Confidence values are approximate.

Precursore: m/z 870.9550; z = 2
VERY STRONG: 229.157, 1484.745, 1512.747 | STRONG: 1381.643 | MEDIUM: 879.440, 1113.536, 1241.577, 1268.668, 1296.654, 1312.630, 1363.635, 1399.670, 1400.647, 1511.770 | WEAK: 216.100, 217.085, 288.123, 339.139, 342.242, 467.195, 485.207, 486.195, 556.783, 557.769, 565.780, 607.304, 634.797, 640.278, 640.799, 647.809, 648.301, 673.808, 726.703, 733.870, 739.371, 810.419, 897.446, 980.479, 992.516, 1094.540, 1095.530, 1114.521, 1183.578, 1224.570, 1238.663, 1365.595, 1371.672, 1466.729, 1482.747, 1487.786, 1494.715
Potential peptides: {"TN(deam)ANTPDRLQ(deam)QASLPL": "60%", "TN(deam)ANTPDRLQQ(deam)ASLPL": "25%", "TN(deam)AN(deam)TPDRLQQASLPL": "10%"}
Protein: Chymotrypsinogen A (P00766)
Position in protein: 147-162
Protein's organism: Bos taurus
Peak labels under the best match: 229.157 -> y2, 342.242 -> y3, 1238.663 -> y11, 217.085 -> b2, 288.123 -> b3, 1113.536 -> b10, 1241.577 -> b11, 1312.630 -> b12, 1399.670 -> b13, 1512.747 -> b14, 485.207 -> b5-H2O, 486.195 -> b5-NH3, 1095.530 -> b10-H2O, 1224.570 -> b11-NH3, 647.809 -> b12-H2O 2+, 648.301 -> b12-NH3 2+, 1381.643 -> b13-H2O, 1494.715 -> b14-H2O, 1371.672 -> a13, 1484.745 -> a14, 216.100 -> internal NT

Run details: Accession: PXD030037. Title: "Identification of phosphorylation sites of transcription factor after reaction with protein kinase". This one is from Malus domestica. Experimental condition: extract: in-gel chymotrypsin digest. Enzyme used for proteolysis: chymotrypsin. Spectra were acquired on Q Exactive.